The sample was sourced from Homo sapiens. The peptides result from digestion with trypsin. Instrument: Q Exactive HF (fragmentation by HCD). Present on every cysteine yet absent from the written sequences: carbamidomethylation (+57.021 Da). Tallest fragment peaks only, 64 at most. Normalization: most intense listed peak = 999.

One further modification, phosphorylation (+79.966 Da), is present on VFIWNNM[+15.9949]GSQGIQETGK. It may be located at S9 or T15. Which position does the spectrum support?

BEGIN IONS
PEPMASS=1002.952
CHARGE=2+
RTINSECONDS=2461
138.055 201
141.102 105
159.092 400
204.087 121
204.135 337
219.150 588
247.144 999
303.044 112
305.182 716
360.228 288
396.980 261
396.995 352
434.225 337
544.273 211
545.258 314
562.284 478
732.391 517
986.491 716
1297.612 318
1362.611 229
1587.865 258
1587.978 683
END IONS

The assignment to S9 agrees with y3 at 305.182, y5 at 562.284 and y7 at 732.391, while the assignment to T15 does not. The residue carrying it is S9: VFIWNNM[+15.9949]GS[+79.9663]QGIQETGK.

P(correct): 0.95
Ion assignments: Imm-W at 159.092, y2 at 204.135, a2 at 219.150, b2 at 247.144, y3 at 305.182, b3 at 360.228, y4 at 434.225, y5-18 at 544.273, y5-17 at 545.258, y5 at 562.284, y7 at 732.391, y10-98 at 986.491